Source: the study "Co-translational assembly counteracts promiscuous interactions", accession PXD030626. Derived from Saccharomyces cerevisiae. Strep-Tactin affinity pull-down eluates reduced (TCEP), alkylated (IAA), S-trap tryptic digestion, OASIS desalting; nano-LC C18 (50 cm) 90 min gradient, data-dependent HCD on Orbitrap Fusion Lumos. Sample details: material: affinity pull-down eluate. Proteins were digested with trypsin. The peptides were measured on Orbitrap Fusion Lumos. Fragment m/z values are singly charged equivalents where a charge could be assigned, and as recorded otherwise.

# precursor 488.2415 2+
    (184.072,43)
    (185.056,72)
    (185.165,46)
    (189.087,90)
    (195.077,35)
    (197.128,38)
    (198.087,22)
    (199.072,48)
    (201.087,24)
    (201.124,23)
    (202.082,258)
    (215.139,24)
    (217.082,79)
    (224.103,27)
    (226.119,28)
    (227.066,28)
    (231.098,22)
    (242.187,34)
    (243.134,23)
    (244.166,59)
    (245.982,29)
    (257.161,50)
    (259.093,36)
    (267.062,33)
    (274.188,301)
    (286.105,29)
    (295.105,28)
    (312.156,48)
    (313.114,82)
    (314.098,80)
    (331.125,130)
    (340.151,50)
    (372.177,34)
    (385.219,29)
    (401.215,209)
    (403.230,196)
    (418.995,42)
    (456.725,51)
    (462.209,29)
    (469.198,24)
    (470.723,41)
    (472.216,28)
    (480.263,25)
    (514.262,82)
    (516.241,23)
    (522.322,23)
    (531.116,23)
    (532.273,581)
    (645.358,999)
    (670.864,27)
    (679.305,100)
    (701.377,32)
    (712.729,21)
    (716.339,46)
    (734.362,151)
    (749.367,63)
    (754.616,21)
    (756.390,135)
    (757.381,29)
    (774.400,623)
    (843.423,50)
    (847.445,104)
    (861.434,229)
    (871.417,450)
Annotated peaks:
y2	274.188
y3	403.230
y4	532.273
y5	645.358
y6	774.400
y7	861.434
b2	202.082
b3	331.125
y2-NH3	257.161
y3-H2O	385.219
y4-H2O	514.262
y6-H2O	756.390
y7-H2O	843.423
b2-H2O	184.072
b2-NH3	185.056
b3-H2O	313.114
b3-NH3	314.098
int SE-CO	189.087
int SE-H2O	199.072
int EL-CO	215.139
int SE	217.082
int EE-CO	231.098
int EL	243.134
int EE	259.093
int ELE	372.177
y6-H2O isotope	757.381
Sequence: NSELEEVR (confidence 99%)
Mods: none
Formula: C39H66N12O17
Calculated monoisotopic mass: 974.4669 Da
Precursor mass error: +1.6 ppm
Explained intensity: 67%
Bonds covered: 6 of 7
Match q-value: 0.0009
Protein match: Golgin IMH1 (IMH1, Q06704)
Organism: Saccharomyces cerevisiae
Observed mass: 974.468 Da